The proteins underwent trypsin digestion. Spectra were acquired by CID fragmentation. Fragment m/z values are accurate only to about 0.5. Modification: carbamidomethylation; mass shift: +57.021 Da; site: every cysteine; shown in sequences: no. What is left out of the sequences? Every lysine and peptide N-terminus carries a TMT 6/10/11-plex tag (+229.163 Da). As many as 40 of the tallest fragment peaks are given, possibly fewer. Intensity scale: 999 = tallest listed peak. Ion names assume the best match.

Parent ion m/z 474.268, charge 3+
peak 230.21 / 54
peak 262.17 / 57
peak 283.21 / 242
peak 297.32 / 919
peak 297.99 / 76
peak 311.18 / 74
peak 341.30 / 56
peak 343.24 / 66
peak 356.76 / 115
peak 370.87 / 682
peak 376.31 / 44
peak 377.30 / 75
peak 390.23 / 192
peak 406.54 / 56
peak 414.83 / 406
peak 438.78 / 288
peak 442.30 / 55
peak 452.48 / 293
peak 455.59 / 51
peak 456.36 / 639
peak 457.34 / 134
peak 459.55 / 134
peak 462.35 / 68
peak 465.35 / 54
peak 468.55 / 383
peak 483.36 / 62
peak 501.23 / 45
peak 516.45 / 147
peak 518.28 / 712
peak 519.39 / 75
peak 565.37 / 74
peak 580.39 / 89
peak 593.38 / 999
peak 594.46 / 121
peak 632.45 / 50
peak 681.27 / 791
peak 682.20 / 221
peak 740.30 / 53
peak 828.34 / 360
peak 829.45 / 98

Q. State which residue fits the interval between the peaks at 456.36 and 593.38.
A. The step is 137.02; histidine (H) has residue mass 137.06 and matches it.

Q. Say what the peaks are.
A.
- 593.38: b3
- 297.32: b3++
- 681.27: y5
- 518.28: y4
- 370.87: b4++
- 456.36: b2
- 414.83: y6++
- 468.55: precursor-H2O+++
- 828.34: y6
- 452.48: b5++
- 682.20: y5 isotope
- 390.23: y3
- 516.45: b6++
- 457.34: b2 isotope
- 594.46: b3 isotope
- 829.45: y6 isotope
- 580.39: b7++
- 519.39: y4 isotope
- 565.37: a3
- 343.24: b1
- 483.36: y7++
- 262.17: y2
- 341.30: y5++
- 501.23: y4-NH3

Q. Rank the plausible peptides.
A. LLHFYQQSR
Certainty: very high, 99%
Competing matches: nothing close

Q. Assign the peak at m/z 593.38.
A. Ion: b3. m/z: 593.38. Corresponds to the first 3 residues (LLH), charge 1+.

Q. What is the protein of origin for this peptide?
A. RAS guanyl-releasing protein 2 (Rasgrp2, Q9QUG9), residues 56 to 64.